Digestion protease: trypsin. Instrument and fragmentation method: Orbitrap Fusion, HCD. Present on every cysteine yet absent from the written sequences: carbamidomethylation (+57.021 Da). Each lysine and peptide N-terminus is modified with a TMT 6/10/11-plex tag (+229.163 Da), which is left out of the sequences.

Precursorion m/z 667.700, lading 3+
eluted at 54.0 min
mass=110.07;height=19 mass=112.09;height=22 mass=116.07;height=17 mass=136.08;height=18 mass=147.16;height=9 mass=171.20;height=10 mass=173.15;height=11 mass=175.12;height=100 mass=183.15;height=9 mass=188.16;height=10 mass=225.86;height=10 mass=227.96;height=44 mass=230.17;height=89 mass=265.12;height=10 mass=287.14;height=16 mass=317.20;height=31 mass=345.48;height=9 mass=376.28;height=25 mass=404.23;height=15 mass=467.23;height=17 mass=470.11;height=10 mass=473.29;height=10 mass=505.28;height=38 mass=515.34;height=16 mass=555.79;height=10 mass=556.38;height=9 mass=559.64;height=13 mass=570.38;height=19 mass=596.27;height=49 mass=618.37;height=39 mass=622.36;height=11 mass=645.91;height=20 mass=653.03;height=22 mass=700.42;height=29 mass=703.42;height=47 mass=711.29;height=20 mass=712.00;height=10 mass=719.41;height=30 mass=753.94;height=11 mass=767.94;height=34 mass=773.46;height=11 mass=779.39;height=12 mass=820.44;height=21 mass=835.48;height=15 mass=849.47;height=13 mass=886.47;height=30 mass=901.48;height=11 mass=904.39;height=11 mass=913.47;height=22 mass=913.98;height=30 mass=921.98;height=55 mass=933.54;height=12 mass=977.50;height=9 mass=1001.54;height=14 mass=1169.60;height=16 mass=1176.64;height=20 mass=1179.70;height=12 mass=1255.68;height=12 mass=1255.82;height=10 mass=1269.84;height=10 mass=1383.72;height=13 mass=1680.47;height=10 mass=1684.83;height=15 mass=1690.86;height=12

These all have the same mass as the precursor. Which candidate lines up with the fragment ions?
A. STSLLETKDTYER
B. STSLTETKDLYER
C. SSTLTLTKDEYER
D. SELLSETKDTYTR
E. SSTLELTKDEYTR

Which one? C, SSTLTLTKDEYER. Matching the b and y ions to the spectrum gives 9 for A, 10 for B, 17 for C, 3 for D and 7 for E.

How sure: very high
Fragment annotation: imm(R-NH3) (112.09); imm(Y) (136.08); y1 (175.12); intact tag (230.17); y2-NH3 (287.14); b1 (317.20); b2 (404.23); y3 (467.23); int KD (473.29); b3 (505.28); y4 (596.27); b4 (618.37); b8++ (645.91); b9++ (703.42); y5 (711.29); b5 (719.41); b10++ (767.94); b11++ (849.47); b12++ (913.98); b7 (933.54); y7 (1169.60); y9 (1383.72)